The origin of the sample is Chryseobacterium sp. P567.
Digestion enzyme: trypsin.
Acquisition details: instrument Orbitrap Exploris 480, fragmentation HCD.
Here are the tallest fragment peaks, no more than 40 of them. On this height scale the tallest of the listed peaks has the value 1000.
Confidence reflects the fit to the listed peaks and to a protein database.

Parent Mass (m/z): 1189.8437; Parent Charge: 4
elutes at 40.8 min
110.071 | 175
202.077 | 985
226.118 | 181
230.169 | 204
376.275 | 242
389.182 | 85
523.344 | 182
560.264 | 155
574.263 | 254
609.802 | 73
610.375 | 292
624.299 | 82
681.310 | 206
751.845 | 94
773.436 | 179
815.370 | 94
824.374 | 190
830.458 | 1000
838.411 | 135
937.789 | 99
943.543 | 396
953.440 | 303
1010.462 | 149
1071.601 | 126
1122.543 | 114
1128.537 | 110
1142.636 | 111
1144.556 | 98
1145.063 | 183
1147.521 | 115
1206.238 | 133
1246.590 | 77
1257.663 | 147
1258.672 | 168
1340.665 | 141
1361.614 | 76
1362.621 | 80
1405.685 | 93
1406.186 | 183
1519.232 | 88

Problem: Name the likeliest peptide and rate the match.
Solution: [+229.1629]-YTNTEN[+0.9840]GHVN[+0.9840]GTQPGEK[+229.1629]PFFMPQYTTVDAQIGYSFK[+229.1629]
P(correct): 0.98
Not ruled out: none

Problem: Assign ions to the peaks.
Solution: 110.071 = H immonium, 226.118 = internal-QP, 230.169 = whole tag, 376.275 = y1, 389.182 = internal-PQY, 523.344 = y2, 574.263 = b8++, 610.375 = y3, 681.310 = b10++, 773.436 = y4, 815.370 = b13-H2O++, 824.374 = b13++, 830.458 = y5, 838.411 = b5, 943.543 = y6, 953.440 = b6, 1010.462 = b7, 1071.601 = y7, 1142.636 = y8, 1144.556 = b17++, 1145.063 = b17++ isotope, 1147.521 = b8, 1246.590 = b9, 1257.663 = y9, 1258.672 = y9 isotope, 1361.614 = b10, 1362.621 = b10 isotope, 1405.685 = b21++, 1406.186 = b21++ isotope

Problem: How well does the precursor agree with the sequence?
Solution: A theoretical m/z of 1189.8426 puts the error at +1.0 ppm.

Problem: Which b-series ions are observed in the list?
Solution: b5, b6, b7, b8, b9, b10, b13, b17 and b21.

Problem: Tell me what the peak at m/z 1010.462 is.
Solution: The annotation at m/z 1010.462 is b7, which stands for the first 7 residues (YTNTENG), charge 1+.